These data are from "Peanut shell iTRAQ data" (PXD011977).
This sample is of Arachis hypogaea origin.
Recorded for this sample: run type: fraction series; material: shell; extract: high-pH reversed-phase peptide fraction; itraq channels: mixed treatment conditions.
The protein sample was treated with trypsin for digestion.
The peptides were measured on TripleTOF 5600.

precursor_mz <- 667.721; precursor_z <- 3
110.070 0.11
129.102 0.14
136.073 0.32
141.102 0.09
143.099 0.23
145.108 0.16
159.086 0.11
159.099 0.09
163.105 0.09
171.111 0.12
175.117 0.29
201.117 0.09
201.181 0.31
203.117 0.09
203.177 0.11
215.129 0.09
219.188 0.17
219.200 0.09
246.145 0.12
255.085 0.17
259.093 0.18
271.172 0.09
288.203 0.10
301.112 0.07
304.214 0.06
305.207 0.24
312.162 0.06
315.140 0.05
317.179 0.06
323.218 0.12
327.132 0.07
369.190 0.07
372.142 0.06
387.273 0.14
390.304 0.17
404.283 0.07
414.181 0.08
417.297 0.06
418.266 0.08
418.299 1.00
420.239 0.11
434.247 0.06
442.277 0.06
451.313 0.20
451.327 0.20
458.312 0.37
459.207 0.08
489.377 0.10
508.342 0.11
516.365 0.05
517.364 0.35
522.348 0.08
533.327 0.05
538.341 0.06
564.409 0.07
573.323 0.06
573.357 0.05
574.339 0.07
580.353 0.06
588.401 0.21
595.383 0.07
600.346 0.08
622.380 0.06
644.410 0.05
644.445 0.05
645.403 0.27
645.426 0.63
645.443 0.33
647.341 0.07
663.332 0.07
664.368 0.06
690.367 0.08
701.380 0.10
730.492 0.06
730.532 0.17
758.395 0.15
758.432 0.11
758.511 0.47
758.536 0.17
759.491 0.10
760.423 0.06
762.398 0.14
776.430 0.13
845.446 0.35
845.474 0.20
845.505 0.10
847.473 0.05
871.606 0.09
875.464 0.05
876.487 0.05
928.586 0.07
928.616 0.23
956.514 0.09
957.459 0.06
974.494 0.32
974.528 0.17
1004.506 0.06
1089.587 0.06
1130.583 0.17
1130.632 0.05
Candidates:
1. [iTRAQ8plex]-LVAGLLGVESGQDAVIR - 99%
Formula: C81[13C]7H153N24[15N]O27 | Backbone bonds with an ion: 14 of 16 | Observed mass: 2000.141 Da | Stretches of unproven order: S10-G11, Q12-D13
Peak identities: {"175.117": "y1", "271.172": "y2-NH3", "288.203": "y2", "387.273": "y3", "390.304": "a1", "418.299": "b1", "458.312": "y4", "489.377": "a2", "517.364": "b2", "588.401": "b3", "645.426": "b4", "701.380": "y6", "758.511": "b5", "845.446": "y8", "871.606": "b6", "928.616": "b7", "957.459": "y9-NH3", "974.494": "y9", "1130.583": "y11"}